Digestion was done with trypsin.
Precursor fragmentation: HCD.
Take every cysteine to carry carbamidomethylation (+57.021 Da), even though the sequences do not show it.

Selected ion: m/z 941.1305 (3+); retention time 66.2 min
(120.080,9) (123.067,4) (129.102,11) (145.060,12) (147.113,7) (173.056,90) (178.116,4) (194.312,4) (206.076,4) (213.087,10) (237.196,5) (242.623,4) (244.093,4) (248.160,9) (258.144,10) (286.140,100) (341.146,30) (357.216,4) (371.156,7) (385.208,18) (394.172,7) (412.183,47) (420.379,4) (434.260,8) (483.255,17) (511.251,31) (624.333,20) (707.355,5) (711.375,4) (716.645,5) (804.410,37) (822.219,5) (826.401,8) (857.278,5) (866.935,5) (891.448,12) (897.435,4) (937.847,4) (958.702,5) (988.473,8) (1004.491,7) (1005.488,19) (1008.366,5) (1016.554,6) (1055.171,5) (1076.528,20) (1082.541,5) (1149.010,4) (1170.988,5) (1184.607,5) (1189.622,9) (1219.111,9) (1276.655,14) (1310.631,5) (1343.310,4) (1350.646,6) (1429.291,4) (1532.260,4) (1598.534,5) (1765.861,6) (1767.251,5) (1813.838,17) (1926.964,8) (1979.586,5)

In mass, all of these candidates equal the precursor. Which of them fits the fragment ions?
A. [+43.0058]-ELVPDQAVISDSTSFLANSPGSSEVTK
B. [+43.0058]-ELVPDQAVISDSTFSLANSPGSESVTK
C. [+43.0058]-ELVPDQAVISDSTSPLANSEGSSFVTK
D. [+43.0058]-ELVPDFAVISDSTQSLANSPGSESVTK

Result: B, [+43.0058]-ELVPDQAVISDSTFSLANSPGSESVTK. Matched b and y ions by option: 14 for A, 16 for B, 8 for C and 14 for D.

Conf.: 0.99
Assignments:
b2	286.140
b1	173.056
internal-PDQA	412.183
y8	804.410
internal-PDQAV	511.251
internal-PDQ	341.146
y11	1076.528
internal-PDQAVI	624.333
y10	1005.488
b3	385.208
y18	1813.838
y13	1276.655
a1	145.060
y9	891.448
y1-H2O	129.102
a2	258.144
internal-PD	213.087
Imm-F	120.080
y2	248.160
y12	1189.622
y24^2+	1219.111
y4	434.260
y19	1926.964
y10-NH3	988.473
internal-PGSE	371.156
y1	147.113
y20-H2O^2+	1004.491
y7	707.355
internal-DQ	244.093
a3	357.216